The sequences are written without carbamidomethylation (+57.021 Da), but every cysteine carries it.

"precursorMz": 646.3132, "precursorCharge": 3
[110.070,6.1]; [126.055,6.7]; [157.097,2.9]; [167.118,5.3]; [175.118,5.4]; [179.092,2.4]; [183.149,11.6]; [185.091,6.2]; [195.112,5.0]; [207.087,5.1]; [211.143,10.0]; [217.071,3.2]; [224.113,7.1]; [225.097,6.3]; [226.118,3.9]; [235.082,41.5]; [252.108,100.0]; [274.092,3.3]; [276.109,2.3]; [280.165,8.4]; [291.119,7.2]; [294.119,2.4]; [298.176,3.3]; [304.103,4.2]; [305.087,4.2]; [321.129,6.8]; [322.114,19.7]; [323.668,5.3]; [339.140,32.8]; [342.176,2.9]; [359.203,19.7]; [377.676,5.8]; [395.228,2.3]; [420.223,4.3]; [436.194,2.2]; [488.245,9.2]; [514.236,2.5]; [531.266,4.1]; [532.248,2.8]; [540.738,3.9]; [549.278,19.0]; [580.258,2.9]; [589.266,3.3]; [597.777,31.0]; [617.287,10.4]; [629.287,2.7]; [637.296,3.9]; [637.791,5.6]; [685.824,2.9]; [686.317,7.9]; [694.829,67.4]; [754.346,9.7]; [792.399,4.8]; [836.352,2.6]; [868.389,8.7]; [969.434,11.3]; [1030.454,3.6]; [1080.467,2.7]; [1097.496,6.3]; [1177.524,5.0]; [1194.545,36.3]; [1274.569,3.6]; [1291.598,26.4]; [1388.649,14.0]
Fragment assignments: 252.108 -> b(2); 694.829 -> y(12)²⁺; 235.082 -> b(2)-NH3; 1194.545 -> y(10); 339.140 -> b(3); 597.777 -> y(10)²⁺; 1291.598 -> y(11); 359.203 -> y(3); 322.114 -> b(3)-NH3; 549.278 -> b(5); 1388.649 -> y(12); 183.149 -> internal-PL-CO; 969.434 -> y(8); 617.287 -> y(5); 211.143 -> internal-PL; 754.346 -> y(6); 488.245 -> y(4); 868.389 -> y(7); 280.165 -> internal-SPL-H2O; 686.317 -> y(12)-NH3²⁺; 224.113 -> a(2); 321.129 -> b(3)-H2O; 1097.496 -> y(9); 225.097 -> internal-HS; 185.091 -> internal-SP; 110.070 -> imm H; 377.676 -> y(6)²⁺; 637.791 -> y(11)-NH3²⁺; 175.118 -> y(1); 167.118 -> internal-PP-CO; 323.668 -> b(6)²⁺; 207.087 -> internal-HS-H2O; 195.112 -> internal-PP; 1177.524 -> y(10)-NH3; 420.223 -> internal-PPPQ; 531.266 -> b(5)-H2O; 540.738 -> y(9)-NH3²⁺; 226.118 -> internal-PQ; 637.296 -> y(11)-H2O²⁺; 1274.569 -> y(11)-NH3; 589.266 -> y(10)-NH3²⁺; 298.176 -> internal-SPL; 685.824 -> y(12)-H2O²⁺; 342.176 -> y(3)-NH3; 157.097 -> internal-SP-CO; 532.248 -> b(5)-NH3; 1080.467 -> y(9)-NH3; 395.228 -> internal-SPLP; 436.194 -> b(4)
Top candidate: NHSPLPPPQTNHEEPSR
Certainty: 0.99
Calculated mass: 1935.9187 Da
Precursor neutral mass: 1935.918 Da
Stretches of unproven order: N1-H2, P15-S16

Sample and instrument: The material is from Homo sapiens. Recorded for this sample: clinical group: histologically normal; time: adult; material: CD8+ T cells; extract: basic reversed-phase peptide fractionation; method: basic reversed-phase fractionation, LTQ Orbitrap Elite; fraction: 24. Protein cleavage by trypsin. Fragmentation was done with HCD.